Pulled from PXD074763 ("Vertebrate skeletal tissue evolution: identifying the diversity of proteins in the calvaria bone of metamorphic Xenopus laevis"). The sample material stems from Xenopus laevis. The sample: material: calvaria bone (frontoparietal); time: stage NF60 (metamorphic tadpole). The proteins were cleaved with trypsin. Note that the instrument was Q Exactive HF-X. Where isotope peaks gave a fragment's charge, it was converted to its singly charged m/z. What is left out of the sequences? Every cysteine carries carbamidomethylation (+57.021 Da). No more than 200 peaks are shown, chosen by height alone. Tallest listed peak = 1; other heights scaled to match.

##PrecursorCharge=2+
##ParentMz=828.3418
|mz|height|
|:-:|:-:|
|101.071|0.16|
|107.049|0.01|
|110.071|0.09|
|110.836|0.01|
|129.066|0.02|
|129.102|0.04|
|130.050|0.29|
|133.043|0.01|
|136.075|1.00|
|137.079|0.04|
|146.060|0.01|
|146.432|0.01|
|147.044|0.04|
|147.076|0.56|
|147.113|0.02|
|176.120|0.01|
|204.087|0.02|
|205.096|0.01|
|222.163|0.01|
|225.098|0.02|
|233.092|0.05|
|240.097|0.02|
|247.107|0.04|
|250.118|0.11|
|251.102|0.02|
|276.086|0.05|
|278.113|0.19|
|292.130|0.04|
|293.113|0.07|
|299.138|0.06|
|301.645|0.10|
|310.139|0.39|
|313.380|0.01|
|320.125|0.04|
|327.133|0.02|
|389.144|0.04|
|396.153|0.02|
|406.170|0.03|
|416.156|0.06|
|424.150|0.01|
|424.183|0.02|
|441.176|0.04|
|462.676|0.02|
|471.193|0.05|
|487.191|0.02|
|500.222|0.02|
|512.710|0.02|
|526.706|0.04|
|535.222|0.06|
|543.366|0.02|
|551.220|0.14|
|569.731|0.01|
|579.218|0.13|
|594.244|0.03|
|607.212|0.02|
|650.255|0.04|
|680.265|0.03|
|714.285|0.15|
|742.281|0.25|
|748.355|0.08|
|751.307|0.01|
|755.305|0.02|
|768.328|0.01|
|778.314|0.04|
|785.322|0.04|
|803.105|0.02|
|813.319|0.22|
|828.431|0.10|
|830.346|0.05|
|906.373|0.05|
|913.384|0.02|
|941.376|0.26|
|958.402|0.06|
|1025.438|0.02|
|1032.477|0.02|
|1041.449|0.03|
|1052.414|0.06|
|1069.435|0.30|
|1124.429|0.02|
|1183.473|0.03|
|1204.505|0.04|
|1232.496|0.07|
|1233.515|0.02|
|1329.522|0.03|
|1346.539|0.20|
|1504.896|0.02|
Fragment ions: 147.076 y1 | 310.139 y2 | 424.183 y3 | 327.133 b2 | 579.218 b4 | 742.281 b5 | 813.319 b6 | 941.376 b7 | 471.193 b7^2+ | 1069.435 b8 | 535.222 b8^2+ | 1232.496 b9 | 1346.539 b10 | 755.305 b11^2+ | 129.066 y1-H2O | 130.050 y1-NH3 | 292.130 y2-H2O | 293.113 y2-NH3 | 406.170 y3-H2O | 424.150 b3-H2O | 462.676 b7-NH3^2+ | 1052.414 b8-NH3 | 526.706 b8-NH3^2+ | 1329.522 b10-NH3 | 299.138 a2 | 551.220 a4 | 714.285 a5 | 785.322 a6 | 913.384 a7 | 1204.505 a9 | 250.118 int(YN-CO) | 278.113 int(YN) | 416.156 int(YDH) | 441.176 int(YNY) | 487.191 int(DHYA) | 500.222 int(HYAQ) | 101.071 Q immonium | 110.071 H immonium | 136.075 Y immonium | 137.079 Y immonium isotope
Peptide: YYDHYAQQYNYQ
ID confidence: 99%
Runners-up: n/a
Modifications: none
Molecular formula: C77H94N18O24
Theoretical neutral mass: 1654.6688 Da
Backbone bonds with an ion: 9 of 11
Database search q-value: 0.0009
Precursor neutral mass: 1654.669 Da